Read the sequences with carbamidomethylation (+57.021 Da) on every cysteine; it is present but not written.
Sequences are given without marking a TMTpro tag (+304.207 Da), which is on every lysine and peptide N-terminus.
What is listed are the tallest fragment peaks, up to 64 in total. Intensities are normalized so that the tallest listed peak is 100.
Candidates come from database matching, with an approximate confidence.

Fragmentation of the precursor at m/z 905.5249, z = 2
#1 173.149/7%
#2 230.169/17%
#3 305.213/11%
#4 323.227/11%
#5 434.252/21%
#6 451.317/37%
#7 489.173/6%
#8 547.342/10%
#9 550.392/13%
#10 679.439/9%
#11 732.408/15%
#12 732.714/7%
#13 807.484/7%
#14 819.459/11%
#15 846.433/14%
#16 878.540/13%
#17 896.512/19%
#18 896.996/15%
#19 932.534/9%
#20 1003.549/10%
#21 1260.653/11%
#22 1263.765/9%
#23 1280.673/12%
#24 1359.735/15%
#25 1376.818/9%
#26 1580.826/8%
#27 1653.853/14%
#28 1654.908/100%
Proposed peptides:
  ELGQSLAQEVK, very strong
Mods: only the fixed ones | Molecular formula: C67[13C]14H138N16[15N]4O25 | Monoisotopic mass: 1809.0493 Da | Intensity explained: 48% | Protein match: Alanine--tRNA ligase, mitochondrial (AARS2, Q5JTZ9) | Location: 791-801 | Species: Homo sapiens | Stretches of unproven order: G3-Q4
Peak identities: {"451.317": "y1", "550.392": "y2", "679.439": "y3", "807.484": "y4", "878.540": "y5", "1376.818": "y10", "434.252": "b1", "547.342": "b2", "732.408": "b4", "819.459": "b5", "932.534": "b6", "1260.653": "b9", "1359.735": "b10", "896.512": "p-H2O 2+", "305.213": "whole tag"}

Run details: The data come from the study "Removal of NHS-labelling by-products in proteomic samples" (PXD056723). Species in the dataset: Homo sapiens and Bos taurus. Digested with trypsin. Acquired on Orbitrap Ascend with HCD.